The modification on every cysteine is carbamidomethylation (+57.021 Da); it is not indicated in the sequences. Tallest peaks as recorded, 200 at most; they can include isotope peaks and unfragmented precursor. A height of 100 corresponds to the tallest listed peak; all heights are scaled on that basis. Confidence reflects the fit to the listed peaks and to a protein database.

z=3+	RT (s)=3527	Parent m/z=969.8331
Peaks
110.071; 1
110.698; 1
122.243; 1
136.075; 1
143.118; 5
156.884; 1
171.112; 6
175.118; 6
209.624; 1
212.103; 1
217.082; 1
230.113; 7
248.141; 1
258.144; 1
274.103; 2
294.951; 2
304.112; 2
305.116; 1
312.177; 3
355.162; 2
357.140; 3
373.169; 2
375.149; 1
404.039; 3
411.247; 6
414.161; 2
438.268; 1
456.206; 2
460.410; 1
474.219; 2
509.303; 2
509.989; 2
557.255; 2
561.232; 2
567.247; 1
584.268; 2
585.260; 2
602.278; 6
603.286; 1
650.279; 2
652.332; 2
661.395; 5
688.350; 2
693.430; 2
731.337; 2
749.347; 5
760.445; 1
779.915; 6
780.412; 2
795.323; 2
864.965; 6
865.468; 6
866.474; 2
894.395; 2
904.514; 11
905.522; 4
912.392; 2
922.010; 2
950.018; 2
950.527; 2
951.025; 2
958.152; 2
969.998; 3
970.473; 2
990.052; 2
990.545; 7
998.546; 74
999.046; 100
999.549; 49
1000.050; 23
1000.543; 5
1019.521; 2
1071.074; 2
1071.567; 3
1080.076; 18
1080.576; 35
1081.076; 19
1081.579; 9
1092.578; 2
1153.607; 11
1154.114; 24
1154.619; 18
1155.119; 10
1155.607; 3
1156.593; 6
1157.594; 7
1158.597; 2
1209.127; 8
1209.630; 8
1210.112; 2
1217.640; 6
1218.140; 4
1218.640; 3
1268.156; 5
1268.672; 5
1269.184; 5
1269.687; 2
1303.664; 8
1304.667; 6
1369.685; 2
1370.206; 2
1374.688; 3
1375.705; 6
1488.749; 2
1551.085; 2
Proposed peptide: VASDTQFYPGLGLALAFHDGSVHIVHR
Match confidence: 99%
Alternatives: none
Modified residues: none
Formula: C133H199N37O37
Calculated monoisotopic mass: 2906.4828 Da
Cleavages seen: 20 of 26
Protein match: Mediator of RNA polymerase II transcription subunit 16 (MED16, Q9Y2X0)
Position in protein: 370-396
Organism: Homo sapiens
Neutral mass: 2906.477 Da
Residues whose order the peaks leave open: V1-A2, G10-L11, G12-L13, A14-L15, G20-S21, H23-I24
Annotation: 110.071 is imm. H, 136.075 is imm. Y, 143.118 is a2, 171.112 is b2, 175.118 is y1, 212.103 is TQ-H2O internal, 217.082 is DT internal, 230.113 is TQ internal, 258.144 is b3, 274.103 is ASD internal, 304.112 is SDT internal, 312.177 is y2, 355.162 is b4-H2O, 373.169 is b4, 375.149 is ASDT internal, 411.247 is y3, 438.268 is PGLGL internal, 456.206 is b5-H2O, 474.219 is b5, 509.303 is PGLGLA internal, 584.268 is b6-H2O, 602.278 is b6, 603.286 is b6 isotope, 652.332 is y11++, 661.395 is y5, 731.337 is b7-H2O, 749.347 is b7, 760.445 is y6, 779.915 is y14++, 780.412 is y14++ isotope, 864.965 is y16++, 865.468 is y16++ isotope, 894.395 is b8-H2O, 904.514 is y8, 905.522 is y8 isotope, 950.018 is y18++, 950.527 is y18++ isotope, 951.025 is y18++ 2nd isotope, 998.546 is y19++, 999.046 is y19++ isotope, 999.549 is y19++ 2nd isotope, 1000.050 is y19++ 3rd isotope, 1019.521 is y9, 1071.074 is y20-H2O++, 1071.567 is y20-H2O++ isotope, 1080.076 is y20++, 1080.576 is y20++ isotope, 1081.076 is y20++ 2nd isotope, 1081.579 is y20++ 3rd isotope, 1153.607 is y21++, 1154.114 is y21++ isotope, 1154.619 is y21++ 2nd isotope, 1155.119 is y21++ 3rd isotope, 1156.593 is y10, 1157.594 is y10 isotope, 1158.597 is y10 2nd isotope, 1209.127 is y22-NH3++, 1209.630 is y22-NH3++ isotope, 1217.640 is y22++, 1218.140 is y22++ isotope, 1218.640 is y22++ 2nd isotope, 1268.156 is y23++, 1303.664 is y11, 1304.667 is y11 isotope, 1374.688 is y12

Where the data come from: Derived from Homo sapiens. For digestion, trypsin was used. Tandem mass spectra were obtained by HCD.